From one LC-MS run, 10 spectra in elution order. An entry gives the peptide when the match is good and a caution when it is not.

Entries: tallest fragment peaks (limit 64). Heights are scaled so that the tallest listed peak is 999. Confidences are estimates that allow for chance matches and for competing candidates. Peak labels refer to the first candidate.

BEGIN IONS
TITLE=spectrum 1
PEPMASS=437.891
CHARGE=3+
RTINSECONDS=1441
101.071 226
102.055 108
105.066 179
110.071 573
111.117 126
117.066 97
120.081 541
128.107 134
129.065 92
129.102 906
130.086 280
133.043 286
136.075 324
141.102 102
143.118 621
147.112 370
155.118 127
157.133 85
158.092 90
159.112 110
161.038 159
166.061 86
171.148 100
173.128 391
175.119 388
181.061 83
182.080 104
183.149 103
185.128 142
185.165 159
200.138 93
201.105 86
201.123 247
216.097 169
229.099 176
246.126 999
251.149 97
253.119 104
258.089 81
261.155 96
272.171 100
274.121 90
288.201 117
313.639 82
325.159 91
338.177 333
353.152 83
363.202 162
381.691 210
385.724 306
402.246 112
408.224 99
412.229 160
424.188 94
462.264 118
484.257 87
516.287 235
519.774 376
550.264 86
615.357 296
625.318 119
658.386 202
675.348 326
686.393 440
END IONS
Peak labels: 110.071 imm. H | 133.043 a1 | 158.092 y1-NH3 | 175.119 y1 | 216.097 internal AGS | 246.126 a2 | 274.121 b2 | 313.639 b6 2+ | 402.246 y4 | 412.229 y8 2+ | 484.257 y10 2+ | 516.287 y5 | 519.774 y11 2+ | 615.357 y6 | 686.393 y7
Ranked matches:
* C[Carbamidomethyl]IAGSHAVNGVAR - very strong
Mods: carbamidomethylation on C1
Elemental formula: C53H90N20O17S
Theoretical neutral mass: 1310.6514 Da
Explained intensity: 32%

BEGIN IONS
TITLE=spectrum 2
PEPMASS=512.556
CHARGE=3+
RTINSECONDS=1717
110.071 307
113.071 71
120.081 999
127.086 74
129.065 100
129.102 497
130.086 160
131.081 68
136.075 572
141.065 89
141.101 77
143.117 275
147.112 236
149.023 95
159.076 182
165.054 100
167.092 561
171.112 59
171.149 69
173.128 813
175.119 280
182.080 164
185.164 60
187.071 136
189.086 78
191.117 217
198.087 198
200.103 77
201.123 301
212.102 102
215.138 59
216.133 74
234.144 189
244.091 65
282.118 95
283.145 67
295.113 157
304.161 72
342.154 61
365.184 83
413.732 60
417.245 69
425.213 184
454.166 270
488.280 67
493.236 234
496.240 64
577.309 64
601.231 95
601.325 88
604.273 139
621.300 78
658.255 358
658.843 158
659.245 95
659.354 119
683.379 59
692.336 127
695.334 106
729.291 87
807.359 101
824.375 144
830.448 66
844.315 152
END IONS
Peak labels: 110.071 imm. H | 120.081 imm. F | 129.102 y1-H2O | 130.086 y1-NH3 | 147.112 y1 | 167.092 a1 | 216.133 y2-H2O | 234.144 y2 | 244.091 internal GAD | 282.118 b2 | 365.184 y3 | 454.166 b4 | 601.231 b5 | 604.273 y6-NH3 | 621.300 y6 | 658.255 b6 | 692.336 y7 | 729.291 b7 | 807.359 y8 | 844.315 b8
Ranked matches:
* [Carbamidomethyl]-HSGDFGADAQGAMSK - weak
* H[Carbamidomethyl]SGDFGADAQGAMSK - very weak
Localization is not certain.

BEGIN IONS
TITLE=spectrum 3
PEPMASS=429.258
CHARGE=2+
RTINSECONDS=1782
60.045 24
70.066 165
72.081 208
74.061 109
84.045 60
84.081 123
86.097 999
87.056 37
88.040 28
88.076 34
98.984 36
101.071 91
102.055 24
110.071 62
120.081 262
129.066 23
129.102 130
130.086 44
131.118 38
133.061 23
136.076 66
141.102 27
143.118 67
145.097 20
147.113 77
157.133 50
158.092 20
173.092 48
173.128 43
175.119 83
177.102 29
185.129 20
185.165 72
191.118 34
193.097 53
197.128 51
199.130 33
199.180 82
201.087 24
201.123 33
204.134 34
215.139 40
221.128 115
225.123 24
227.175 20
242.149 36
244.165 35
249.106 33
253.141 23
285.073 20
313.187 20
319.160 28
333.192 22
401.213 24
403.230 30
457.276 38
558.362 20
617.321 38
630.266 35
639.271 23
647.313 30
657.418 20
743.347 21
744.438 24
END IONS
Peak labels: 84.045 imm. Q-NH3 | 84.081 imm. K-NH3 | 86.097 imm. L/I | 101.071 imm. Q | 129.102 y1-H2O | 130.086 y1-NH3 | 147.113 y1 | 225.123 b2-NH3 | 242.149 b2 | 313.187 b3 | 319.160 y2
Ranked matches:
* IQALLD[Carbamidomethyl]K - weak

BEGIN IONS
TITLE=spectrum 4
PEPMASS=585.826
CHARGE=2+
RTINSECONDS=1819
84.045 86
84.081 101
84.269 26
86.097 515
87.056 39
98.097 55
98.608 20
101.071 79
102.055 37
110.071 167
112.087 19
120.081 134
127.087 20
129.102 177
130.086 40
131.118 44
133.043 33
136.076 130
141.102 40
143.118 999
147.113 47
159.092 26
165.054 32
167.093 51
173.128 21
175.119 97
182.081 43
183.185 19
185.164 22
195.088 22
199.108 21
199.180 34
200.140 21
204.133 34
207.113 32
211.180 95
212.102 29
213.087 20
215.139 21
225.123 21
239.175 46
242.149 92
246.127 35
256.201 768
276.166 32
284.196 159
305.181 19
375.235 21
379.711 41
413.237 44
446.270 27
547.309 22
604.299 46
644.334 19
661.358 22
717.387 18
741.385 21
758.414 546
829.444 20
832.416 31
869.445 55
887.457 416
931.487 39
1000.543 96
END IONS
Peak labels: 84.045 imm. E-H2O | 86.097 imm. L/I | 87.056 imm. N | 102.055 imm. E | 112.087 imm. R-NH3 | 143.118 a1 | 175.119 y1 | 212.102 internal PN | 256.201 a2 | 276.166 y2 | 284.196 b2 | 375.235 y3 | 379.711 y7 2+ | 413.237 b3 | 446.270 y4 | 644.334 y6-NH3 | 661.358 y6 | 741.385 y7-NH3 | 758.414 y7 | 869.445 y8-H2O | 887.457 y8 | 1000.543 y9
Ranked matches:
* [Carbamidomethyl]-LIEPNTAVTR - strong
Mods: carbamidomethylation on the N-terminus
Elemental formula: C50H87N15O17
Theoretical neutral mass: 1169.6404 Da
Explained intensity: 67%

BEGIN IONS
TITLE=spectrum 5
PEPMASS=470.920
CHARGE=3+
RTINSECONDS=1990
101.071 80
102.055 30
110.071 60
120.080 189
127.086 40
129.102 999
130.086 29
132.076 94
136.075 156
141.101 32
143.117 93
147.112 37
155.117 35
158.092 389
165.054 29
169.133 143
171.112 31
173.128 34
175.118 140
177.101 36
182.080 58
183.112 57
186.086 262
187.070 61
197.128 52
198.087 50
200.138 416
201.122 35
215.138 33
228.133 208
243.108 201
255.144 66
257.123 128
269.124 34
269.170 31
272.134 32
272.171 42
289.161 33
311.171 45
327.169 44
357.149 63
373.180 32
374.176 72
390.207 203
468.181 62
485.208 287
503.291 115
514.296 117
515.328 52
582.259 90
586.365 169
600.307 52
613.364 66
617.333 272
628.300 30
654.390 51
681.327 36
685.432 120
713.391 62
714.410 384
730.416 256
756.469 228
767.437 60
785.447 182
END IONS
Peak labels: 101.071 imm. Q | 158.092 y1-NH3 | 175.118 y1 | 243.108 b2 | 272.134 y2-NH3 | 289.161 y2 | 357.149 b3 | 373.180 y3-NH3 | 390.207 y3 | 468.181 b4-NH3 | 485.208 b4 | 503.291 y4 | 582.259 b5 | 600.307 y5-NH3 | 617.333 y5 | 681.327 b6 | 713.391 y6-NH3 | 730.416 y6
Ranked matches:
* [Carbamidomethyl]-GQNQPVLNITNR - moderate

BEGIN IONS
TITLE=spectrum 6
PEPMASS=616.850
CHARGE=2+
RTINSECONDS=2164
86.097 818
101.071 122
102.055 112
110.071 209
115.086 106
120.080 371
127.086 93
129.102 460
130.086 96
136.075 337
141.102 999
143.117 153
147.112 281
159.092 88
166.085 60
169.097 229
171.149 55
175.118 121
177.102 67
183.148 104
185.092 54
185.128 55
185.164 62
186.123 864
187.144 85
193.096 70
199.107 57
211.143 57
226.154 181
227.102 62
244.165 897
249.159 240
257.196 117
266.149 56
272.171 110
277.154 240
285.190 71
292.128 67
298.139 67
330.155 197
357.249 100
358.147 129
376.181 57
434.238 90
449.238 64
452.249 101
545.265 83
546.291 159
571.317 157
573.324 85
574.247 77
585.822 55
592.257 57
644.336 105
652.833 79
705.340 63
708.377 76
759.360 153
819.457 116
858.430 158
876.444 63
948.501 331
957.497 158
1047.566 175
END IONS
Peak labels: 86.097 imm. L/I | 102.055 imm. E | 120.080 imm. F | 129.102 y1-H2O | 130.086 y1-NH3 | 147.112 y1 | 183.148 internal LP-CO | 186.123 b1 | 211.143 internal LP | 226.154 y2-H2O | 244.165 y2 | 257.196 a2 | 285.190 b2 | 357.249 y3 | 573.324 y5 | 819.457 y7 | 858.430 b7-H2O | 876.444 b7 | 948.501 y8 | 1047.566 y9
Ranked matches:
* [Carbamidomethyl]-KVEFVSELPK - moderate
* K[Carbamidomethyl]VEFVSELPK - very weak
Localization is not certain.

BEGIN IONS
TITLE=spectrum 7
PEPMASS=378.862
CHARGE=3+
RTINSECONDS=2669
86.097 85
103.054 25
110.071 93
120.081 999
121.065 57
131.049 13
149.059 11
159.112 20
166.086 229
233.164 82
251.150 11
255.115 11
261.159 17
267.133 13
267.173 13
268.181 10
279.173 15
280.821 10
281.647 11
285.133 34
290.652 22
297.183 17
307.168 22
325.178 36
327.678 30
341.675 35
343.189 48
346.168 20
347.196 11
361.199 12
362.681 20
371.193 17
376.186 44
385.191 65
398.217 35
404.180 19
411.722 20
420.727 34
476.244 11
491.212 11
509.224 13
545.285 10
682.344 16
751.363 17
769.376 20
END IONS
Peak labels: 86.097 imm. L/I | 110.071 imm. H | 120.081 imm. F | 166.086 y1 | 233.164 a2 | 251.150 internal LH | 261.159 b2 | 267.133 y2 | 285.133 internal HF | 341.675 b5 2+ | 376.186 b6-H2O 2+ | 385.191 b6 2+ | 398.217 b3 | 476.244 b8-H2O 2+ | 509.224 internal HFHS | 545.285 b4 | 682.344 b5 | 751.363 b6-H2O | 769.376 b6
Ranked matches:
* FLHFHSVTF - very strong
Mods: none
Elemental formula: C57H75N13O12
Theoretical neutral mass: 1133.5658 Da
Explained intensity: 77%

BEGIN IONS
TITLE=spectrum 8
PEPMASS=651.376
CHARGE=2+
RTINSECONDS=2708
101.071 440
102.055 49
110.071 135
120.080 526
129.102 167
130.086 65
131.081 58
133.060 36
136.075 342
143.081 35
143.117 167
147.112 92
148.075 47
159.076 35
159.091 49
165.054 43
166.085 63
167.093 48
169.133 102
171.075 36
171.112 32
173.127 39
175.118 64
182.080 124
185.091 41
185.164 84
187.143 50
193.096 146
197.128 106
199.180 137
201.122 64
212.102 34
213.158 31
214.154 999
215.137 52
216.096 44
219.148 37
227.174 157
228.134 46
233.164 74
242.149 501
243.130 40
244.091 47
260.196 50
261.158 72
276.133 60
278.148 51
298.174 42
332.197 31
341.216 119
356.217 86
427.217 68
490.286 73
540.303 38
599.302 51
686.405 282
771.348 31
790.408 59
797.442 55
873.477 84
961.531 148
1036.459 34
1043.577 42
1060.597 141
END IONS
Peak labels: 101.071 a1 | 102.055 imm. E | 120.080 imm. F | 129.102 y1-H2O | 130.086 y1-NH3 | 147.112 y1 | 169.133 internal PV-CO | 173.127 internal VT-CO | 185.164 internal LV-CO | 197.128 internal PV | 201.122 internal VT | 213.158 internal LV | 214.154 a2 | 215.137 internal EL-CO | 242.149 b2 | 243.130 internal EL | 260.196 y2 | 276.133 internal FQ | 298.174 internal PVT | 341.216 b3 | 427.217 internal PVTE | 490.286 y4 | 540.303 internal PVTEL | 686.405 y6 | 797.442 y7-NH3 | 961.531 y8 | 1043.577 y9-NH3 | 1060.597 y9
Ranked matches:
* [Carbamidomethyl]-ALVFQPVTELK - weak

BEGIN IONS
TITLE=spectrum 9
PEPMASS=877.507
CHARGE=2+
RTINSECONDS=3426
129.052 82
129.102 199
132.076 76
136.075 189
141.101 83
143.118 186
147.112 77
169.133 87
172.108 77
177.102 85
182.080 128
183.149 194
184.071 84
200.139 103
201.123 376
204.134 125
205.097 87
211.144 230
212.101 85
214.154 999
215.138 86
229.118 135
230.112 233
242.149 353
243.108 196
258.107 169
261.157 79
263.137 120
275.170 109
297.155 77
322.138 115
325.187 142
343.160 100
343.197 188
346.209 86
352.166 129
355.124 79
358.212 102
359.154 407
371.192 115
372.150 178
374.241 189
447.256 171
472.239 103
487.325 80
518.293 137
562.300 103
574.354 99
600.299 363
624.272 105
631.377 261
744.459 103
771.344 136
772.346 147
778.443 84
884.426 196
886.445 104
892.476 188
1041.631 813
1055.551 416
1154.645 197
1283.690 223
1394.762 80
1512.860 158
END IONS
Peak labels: 129.102 y1-H2O | 147.112 y1 | 204.134 y2 | 214.154 a2 | 242.149 b2 | 325.187 b3-H2O | 343.197 b3 | 359.154 internal TQE | 371.192 internal QEL | 374.241 y4 | 472.239 internal ITQE | 487.325 y5 | 574.354 y6 | 600.299 b5 | 631.377 y7 | 744.459 y8 | 1041.631 y11 | 1512.860 y15
Ranked matches:
* [Carbamidomethyl]-AITQELPSLLGSIGLGK - weak
* [Carbamidomethyl]-AITQELPSLLGSLGLGK - very weak
The I/L forms fit the peaks equally well.

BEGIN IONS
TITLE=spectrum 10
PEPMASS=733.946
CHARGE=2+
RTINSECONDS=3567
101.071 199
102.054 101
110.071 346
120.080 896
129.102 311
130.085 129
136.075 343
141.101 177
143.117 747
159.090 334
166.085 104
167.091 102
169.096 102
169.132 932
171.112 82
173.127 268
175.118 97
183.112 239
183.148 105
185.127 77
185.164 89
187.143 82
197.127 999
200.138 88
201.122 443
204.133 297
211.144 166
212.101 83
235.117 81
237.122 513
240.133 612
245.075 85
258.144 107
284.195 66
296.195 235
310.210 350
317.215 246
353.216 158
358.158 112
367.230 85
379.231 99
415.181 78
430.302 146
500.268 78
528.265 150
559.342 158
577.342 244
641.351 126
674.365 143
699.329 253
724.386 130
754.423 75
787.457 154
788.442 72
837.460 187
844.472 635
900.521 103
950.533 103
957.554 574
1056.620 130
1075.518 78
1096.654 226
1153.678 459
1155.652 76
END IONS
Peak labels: no ion series assigned
Ranked matches: unidentified

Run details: Conditions of this sample: material: liver. Digestion was done with trypsin. The technique used to fragment the peptides was HCD.